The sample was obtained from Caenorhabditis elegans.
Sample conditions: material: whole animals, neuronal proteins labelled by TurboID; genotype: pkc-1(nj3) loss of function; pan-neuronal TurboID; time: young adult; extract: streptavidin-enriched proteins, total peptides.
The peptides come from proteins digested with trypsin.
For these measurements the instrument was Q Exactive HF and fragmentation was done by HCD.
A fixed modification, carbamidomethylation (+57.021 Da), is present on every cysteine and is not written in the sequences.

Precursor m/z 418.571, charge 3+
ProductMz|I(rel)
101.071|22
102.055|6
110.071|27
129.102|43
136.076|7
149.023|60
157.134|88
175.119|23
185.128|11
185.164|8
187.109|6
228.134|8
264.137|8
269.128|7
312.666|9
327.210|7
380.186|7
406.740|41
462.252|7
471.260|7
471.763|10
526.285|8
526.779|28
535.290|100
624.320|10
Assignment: ALQEPTSRPVR
Confidence: 90%
Molecular formula: C53H92N18O17 | Matched intensity: 61% | Bond coverage: 4 of 10 | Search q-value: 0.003 | Protein match: TOG domain-containing protein (gcn-1, B3CJ34) | Location: 2319-2329 | Protein's organism: Caenorhabditis elegans | Measured neutral mass: 1252.691 Da | Order taken from the database: A1-L2, P5-V10
Fragment ions: 101.071 -> Q immonium | 102.055 -> E immonium | 157.134 -> a2 | 175.119 -> y1 | 185.128 -> b2 | 406.740 -> y7++ | 462.252 -> y8-H2O++ | 471.260 -> y8++ | 526.285 -> y9-H2O++ | 526.779 -> y9-NH3++ | 535.290 -> y9++